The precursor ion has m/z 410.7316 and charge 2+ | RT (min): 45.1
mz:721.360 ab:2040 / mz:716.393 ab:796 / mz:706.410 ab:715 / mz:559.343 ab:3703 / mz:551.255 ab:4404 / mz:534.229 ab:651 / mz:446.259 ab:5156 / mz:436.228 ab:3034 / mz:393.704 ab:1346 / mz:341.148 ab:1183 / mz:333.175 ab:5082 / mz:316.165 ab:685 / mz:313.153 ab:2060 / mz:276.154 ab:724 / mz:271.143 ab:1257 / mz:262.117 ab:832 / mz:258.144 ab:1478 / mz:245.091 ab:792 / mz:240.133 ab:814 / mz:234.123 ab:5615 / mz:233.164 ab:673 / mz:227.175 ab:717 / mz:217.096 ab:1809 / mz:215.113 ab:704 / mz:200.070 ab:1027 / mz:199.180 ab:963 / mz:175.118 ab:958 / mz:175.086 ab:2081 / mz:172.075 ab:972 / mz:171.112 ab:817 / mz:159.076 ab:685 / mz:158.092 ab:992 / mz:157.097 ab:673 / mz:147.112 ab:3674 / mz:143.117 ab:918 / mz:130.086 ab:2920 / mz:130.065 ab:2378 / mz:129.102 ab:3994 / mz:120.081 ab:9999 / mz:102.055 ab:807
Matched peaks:
m/z 120.081: immonium F
m/z 234.123: a2
m/z 446.259: y4
m/z 333.175: y3
m/z 129.102: y1-H2O
m/z 559.343: y5
m/z 147.112: y1
m/z 130.086: y1-NH3
m/z 258.144: y2-H2O
m/z 199.180: internal IL-CO
m/z 143.117: internal LG-CO
m/z 262.117: b2
m/z 171.112: internal LG
m/z 102.055: immonium E
m/z 245.091: b2-NH3
m/z 276.154: y2
m/z 227.175: internal IL
m/z 706.410: y6
Suggested sequence: NFILGEK
ID confidence: very high
Calculated mass: 819.4491 Da; Share of listed intensity explained: 61%; Cleavages seen: 6 of 6; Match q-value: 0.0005; Precursor neutral mass: 819.449 Da; Residues the ladder does not order: none

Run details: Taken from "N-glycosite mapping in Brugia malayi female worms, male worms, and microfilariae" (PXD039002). The material is from Brugia malayi. The sample: material: microfilariae; time: microfilariae; treatment: PNGase F deglycosylation in 18O water; extract: total tryptic peptides (no enrichment). The proteins underwent trypsin digestion. Instrument: Q Exactive (fragmentation by HCD).